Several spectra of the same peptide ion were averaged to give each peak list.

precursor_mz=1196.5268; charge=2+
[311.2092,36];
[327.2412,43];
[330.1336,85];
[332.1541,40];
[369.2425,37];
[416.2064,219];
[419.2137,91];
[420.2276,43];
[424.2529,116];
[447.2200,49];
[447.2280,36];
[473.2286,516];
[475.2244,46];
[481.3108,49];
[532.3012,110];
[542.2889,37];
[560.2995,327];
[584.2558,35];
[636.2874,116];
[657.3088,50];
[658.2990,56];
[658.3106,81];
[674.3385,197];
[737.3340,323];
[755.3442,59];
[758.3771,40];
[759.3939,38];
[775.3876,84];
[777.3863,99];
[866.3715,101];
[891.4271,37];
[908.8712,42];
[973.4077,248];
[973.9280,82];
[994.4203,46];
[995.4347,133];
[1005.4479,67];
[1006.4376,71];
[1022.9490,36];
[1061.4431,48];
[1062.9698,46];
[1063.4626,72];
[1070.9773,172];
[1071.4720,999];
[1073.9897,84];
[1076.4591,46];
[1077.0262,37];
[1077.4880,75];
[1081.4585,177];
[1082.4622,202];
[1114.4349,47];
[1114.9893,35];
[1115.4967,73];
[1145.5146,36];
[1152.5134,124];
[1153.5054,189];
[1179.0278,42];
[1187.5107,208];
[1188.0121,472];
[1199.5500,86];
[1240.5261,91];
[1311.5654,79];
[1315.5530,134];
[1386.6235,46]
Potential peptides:
1. YSPVLN(deam)TDDAYASQETYGPDGK - 99%
Matched intensity: 71%
Backbone bonds with an ion: 16 of 21
Residues whose order the peaks leave open: N6-D8, P19-K22
Matched peaks:
* 330.1336 = b3-H2O
* 416.2064 = y4
* 447.2200 = b4
* 473.2286 = y5
* 532.3012 = a5
* 542.2889 = b5-H2O
* 560.2995 = b5
* 636.2874 = y6
* 657.3088 = b6-H2O
* 658.2990 = y12^2
* 658.3106 = b6-NH3
* 737.3340 = y7
* 758.3771 = b7-H2O
* 866.3715 = y8
* 891.4271 = b8
* 973.4077 = y18^2
* 994.4203 = y9
* 1006.4376 = b9
* 1022.9490 = y19^2
* 1062.9698 = y20-NH3^2
* 1063.4626 = y10-H2O
* 1071.4720 = y20^2
* 1077.4880 = b10
* 1081.4585 = y10
* 1082.4622 = y10 13C
* 1114.9893 = y21^2
* 1115.4967 = y21^2 13C
* 1152.5134 = y11
* 1187.5107 = prec-H2O^2
* 1188.0121 = prec-NH3^2
* 1240.5261 = b11
* 1311.5654 = b12
* 1315.5530 = y12
* 1386.6235 = y13

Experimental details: The sample was obtained from Zea mays. Fragmentation by CID.